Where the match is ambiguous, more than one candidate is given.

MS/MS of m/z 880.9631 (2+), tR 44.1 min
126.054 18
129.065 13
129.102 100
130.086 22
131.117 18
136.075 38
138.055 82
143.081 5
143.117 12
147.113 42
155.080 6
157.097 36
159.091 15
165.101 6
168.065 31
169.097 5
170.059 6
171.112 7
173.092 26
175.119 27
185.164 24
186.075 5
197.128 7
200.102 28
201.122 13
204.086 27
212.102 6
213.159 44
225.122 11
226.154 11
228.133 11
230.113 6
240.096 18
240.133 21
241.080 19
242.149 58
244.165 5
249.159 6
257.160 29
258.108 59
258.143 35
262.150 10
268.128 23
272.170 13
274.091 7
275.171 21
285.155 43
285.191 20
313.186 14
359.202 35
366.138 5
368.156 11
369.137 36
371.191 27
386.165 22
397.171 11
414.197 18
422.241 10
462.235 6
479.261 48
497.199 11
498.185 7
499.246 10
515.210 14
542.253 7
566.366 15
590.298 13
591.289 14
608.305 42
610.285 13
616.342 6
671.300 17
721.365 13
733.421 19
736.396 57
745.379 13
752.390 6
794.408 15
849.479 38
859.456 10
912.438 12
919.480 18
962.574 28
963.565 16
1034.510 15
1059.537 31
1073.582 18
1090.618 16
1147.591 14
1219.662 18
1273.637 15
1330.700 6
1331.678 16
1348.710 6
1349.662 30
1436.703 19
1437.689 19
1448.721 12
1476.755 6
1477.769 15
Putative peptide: [+43.0058]-LQEQEQLLKEGFQK
Estimated probability: 99%
Modifications: carbamylation on the N-terminus; Chemical formula: C77H125N21O26; Matched intensity: 41%; Bond coverage: 13 of 13; Residues the ladder does not order: none
What each peak is: a1 129.102, y1-NH3 130.086, y1 147.113, b1 157.097, a2 257.160, y2-NH3 258.143, b2-NH3 268.128, y2 275.171, b2 285.155, QEQ-H2O internal 368.156, EQL internal 371.191, QEQ internal 386.165, b3-NH3 397.171, b3 414.197, y3 422.241, y4-NH3 462.235, y4 479.261, QEQL internal 499.246, QEQE internal 515.210, b4 542.253, y5-H2O 590.298, y5 608.305, b5 671.300, y6 736.396, y13-NH3(2+) 794.408, y7 849.479, b7 912.438, y8 962.574, y9-NH3 1073.582, y9 1090.618, y10 1219.662, y11-NH3 1330.700, y12 1476.755

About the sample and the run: In terms of species, the sample is from Homo sapiens. Conditions of this sample: material: lung tissue; clinical group: lung squamous cell carcinoma tumor; method: label-free LC-MS/MS, Q Exactive, basic reversed-phase fractionation; fraction: bRPLC fraction 02. Protease: trypsin. Fragmentation | HCD.